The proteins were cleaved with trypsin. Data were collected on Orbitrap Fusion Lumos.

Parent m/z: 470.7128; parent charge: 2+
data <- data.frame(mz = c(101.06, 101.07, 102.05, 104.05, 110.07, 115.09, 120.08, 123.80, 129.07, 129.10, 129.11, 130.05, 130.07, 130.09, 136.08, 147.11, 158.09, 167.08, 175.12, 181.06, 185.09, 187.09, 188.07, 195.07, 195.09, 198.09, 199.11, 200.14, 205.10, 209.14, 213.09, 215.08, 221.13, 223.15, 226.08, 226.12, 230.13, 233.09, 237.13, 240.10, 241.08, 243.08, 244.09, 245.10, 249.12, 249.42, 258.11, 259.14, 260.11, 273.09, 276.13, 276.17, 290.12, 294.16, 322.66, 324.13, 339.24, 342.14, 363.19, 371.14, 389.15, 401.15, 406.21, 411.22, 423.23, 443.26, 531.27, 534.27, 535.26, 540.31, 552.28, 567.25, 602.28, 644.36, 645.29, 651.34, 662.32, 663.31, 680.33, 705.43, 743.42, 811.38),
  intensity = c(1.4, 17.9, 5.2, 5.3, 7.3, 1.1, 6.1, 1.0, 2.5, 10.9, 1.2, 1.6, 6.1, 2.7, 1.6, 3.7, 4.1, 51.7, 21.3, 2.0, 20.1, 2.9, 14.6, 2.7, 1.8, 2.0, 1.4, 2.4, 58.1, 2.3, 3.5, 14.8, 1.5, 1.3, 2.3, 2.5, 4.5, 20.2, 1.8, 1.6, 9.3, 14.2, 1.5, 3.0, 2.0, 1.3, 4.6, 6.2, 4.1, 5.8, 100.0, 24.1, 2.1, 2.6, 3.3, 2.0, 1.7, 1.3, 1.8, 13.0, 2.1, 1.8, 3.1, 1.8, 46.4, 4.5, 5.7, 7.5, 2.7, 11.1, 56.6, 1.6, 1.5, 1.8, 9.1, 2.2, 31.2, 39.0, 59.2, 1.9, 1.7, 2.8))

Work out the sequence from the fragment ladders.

The neutral mass is 939.411 Da for the 2+ precursor at m/z 470.7128.

Here is the y series, read from the C-terminus and starting from water plus a proton (19.018):
y1 175.12: +156.10 = R
y2 276.17: +101.05 = T
y3 423.23: +147.06 = F
y4 552.28: +129.05 = E
y5 680.33: +128.05 = Q
y6 811.38: +131.05 = M
Between the last y ion and the whole peptide (MH+): 129.04 = E

The matching peptide is EMQEFTR; 939.412 Da is its calculated mass.

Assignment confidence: 99%
Peak annotations: y5 = 680.33, y4 = 552.28, y3 = 423.23, y5-NH3 = 663.31, y5-H2O = 662.32, y2 = 276.17, y1 = 175.12, a2 = 233.09, immonium Q = 101.07, b2-H2O = 243.08, b3-H2O = 371.14, y4-H2O = 534.27, y2-NH3 = 259.14, immonium F = 120.08, immonium M = 104.05, a1 = 102.05, internal-QE = 258.11, internal-MQ = 260.11, y1-NH3 = 158.09, y3-NH3 = 406.21, y6 = 811.38, b3 = 389.15, internal-FT = 249.12, internal-QE-H2O = 240.10, internal-FT-CO = 221.13